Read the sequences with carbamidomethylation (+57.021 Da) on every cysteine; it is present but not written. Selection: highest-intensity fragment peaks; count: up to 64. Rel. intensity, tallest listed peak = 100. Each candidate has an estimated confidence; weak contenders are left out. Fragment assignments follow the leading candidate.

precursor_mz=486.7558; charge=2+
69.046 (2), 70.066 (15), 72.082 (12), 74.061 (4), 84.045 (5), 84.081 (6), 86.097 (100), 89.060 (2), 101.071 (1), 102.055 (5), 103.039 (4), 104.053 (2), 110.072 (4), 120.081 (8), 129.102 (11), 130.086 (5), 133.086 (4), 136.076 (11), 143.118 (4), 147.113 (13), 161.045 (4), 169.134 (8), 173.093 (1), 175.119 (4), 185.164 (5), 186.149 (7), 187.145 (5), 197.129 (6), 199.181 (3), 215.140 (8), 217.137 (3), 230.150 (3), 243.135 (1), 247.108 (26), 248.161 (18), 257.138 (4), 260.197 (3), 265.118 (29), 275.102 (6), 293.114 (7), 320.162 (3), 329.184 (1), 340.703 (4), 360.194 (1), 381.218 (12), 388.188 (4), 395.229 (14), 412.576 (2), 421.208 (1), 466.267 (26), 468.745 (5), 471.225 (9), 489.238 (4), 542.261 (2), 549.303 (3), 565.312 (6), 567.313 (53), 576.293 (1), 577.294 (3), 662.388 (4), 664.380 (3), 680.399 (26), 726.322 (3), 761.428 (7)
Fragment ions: y1 +K at 147.113; y2 +T at 248.161; y3 +F at 395.229; y4 +A at 466.267; y5 +T at 567.313; y6 +L at 680.399; y6++ at 340.703; b2 +EY at 293.114; y1-H2O at 129.102; y1-NH3 at 130.086; y2-H2O at 230.150; y5-H2O at 549.303; y6-H2O at 662.388; b2-H2O at 275.102; b3-H2O at 388.188; b4-H2O at 489.238; a1 at 102.055; a2 at 265.118; int TA at 173.093; int LT-CO at 187.145; int LT-H2O at 197.129; int LT at 215.140; int TAF at 320.162; int TAFT at 421.208; imm. T at 74.061; imm. E-H2O at 84.045; imm. K-NH3 at 84.081; imm. L/I at 86.097; imm. F at 120.081; imm. Y at 136.076
Likeliest peptide: EYLTAFTK
Confidence in the match: 99%
Modifications: none | Formula: C46H69N9O14 | Organism: Homo sapiens | Observed mass: 971.497 Da | Stretches of unproven order: E1-Y2

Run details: Sampled organism(s): Homo sapiens. Experimental condition: strain: U2OS; treatment: hydroxyurea; time: 24 h; extract: His10-SUMO-2 conjugate purification (denaturing). Peptides were generated by digestion with trypsin. Dissociation method: HCD.